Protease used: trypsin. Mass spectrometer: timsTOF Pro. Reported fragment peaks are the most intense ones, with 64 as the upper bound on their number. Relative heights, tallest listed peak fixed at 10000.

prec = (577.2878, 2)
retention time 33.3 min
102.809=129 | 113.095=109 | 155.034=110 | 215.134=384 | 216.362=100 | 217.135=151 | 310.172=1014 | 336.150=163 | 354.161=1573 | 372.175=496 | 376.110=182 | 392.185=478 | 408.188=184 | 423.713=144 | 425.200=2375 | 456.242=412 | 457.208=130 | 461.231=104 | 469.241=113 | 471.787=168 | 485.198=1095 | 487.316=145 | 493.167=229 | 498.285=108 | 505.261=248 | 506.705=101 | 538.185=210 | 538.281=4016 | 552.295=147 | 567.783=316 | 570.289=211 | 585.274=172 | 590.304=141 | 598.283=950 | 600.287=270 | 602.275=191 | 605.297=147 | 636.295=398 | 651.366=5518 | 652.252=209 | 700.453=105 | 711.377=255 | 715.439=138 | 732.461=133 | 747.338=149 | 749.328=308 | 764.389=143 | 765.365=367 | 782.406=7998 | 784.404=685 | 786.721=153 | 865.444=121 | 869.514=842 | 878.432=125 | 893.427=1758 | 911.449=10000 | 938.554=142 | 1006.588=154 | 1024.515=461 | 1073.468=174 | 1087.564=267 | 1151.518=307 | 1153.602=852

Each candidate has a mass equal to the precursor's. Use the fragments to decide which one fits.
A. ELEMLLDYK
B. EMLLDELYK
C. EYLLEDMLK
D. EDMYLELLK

A, ELEMLLDYK.

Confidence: 99%
Fragment annotation: 310.17 y2, 354.16 b3-H2O, 372.18 b3, 425.20 y3, 485.20 b4-H2O, 505.26 int. LLDY, 538.28 y4, 598.28 b5-H2O, 651.37 y5, 711.38 b6-H2O, 764.39 y6-H2O, 782.41 y6, 911.45 y7